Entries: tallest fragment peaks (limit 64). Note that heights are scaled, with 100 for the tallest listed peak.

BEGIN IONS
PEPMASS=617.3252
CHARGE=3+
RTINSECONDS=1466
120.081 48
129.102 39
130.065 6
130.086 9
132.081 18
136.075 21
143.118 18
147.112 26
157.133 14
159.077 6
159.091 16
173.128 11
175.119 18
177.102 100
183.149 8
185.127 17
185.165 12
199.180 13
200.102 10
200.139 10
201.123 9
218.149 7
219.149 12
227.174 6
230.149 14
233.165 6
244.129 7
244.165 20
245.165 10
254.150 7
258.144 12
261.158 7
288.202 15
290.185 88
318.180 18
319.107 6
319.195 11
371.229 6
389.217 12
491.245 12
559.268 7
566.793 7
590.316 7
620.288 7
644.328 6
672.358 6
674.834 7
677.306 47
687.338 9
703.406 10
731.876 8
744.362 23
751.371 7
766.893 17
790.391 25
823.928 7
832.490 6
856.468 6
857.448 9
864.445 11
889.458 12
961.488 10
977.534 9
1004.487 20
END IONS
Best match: (cam)-FLALTDKDVLGEGDTAK
Estimated probability: 0.70
Neutral mass: 1848.954 Da
Fragment ions:
120.081 → imm(F)
129.102 → y_1-H2O+
130.086 → y_1-NH3+
147.112 → y_1+
157.133 → internal LA-CO
177.102 → a_1+
185.127 → internal LA
200.139 → y_2-H2O+
201.123 → y_2-NH3+
218.149 → y_2+
244.129 → internal DK
290.185 → a_2+
318.180 → b_2+
319.195 → y_3+
389.217 → b_3+
491.245 → y_5+
566.793 → y_11++
620.288 → y_6+
674.834 → y_13++
677.306 → y_7+
766.893 → y_15++
790.391 → y_8+
889.458 → y_9+
961.488 → b_8+
1004.487 → y_10+

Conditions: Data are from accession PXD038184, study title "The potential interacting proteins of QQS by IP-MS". Species of origin: Arabidopsis thaliana. Experimental condition: material: anthers; time: flower stage 12-15; extract: immunoprecipitate. The enzyme used for digestion was trypsin. MS/MS on LTQ, fragmentation by HCD.